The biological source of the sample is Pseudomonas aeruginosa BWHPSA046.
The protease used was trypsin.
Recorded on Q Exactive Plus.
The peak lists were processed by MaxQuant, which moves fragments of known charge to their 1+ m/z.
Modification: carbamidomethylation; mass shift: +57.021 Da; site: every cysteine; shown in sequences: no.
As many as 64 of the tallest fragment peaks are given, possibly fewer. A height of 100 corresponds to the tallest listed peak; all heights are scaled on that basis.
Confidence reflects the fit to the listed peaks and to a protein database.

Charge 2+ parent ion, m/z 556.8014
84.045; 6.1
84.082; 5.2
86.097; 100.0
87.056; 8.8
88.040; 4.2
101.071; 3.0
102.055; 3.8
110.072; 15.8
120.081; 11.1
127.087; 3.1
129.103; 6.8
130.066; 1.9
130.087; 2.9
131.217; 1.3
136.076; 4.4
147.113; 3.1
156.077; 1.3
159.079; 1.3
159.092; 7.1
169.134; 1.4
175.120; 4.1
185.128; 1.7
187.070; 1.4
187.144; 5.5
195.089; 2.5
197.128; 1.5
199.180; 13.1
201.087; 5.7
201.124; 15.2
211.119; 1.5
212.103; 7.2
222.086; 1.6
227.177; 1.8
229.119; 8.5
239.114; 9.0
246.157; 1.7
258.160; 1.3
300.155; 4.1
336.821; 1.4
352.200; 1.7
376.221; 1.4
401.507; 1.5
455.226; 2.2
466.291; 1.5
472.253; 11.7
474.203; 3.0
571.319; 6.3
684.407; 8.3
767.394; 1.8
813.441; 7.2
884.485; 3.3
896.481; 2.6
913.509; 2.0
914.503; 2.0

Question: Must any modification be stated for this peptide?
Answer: No, none to report.

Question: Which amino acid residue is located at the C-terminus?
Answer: That is arginine (R).

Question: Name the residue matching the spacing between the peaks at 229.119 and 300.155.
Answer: Subtraction gives 71.036, which matches the residue mass of alanine (A) (71.037).

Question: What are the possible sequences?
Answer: DLAELVPEAR (99%)

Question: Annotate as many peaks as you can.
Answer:
  84.05 E-H2O immonium
  86.10 L/I immonium
  88.04 a1+
  102.06 E immonium
  169.13 VP-CO internal
  175.12 y1+
  185.13 LA internal
  197.13 VP internal
  201.09 AE internal
  201.12 a2+
  229.12 b2+
  246.16 y2+
  300.16 b3+
  455.23 y4-NH3+
  472.25 y4+
  571.32 y5+
  684.41 y6+
  813.44 y7+
  884.49 y8+

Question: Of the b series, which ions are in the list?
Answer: b2 and b3.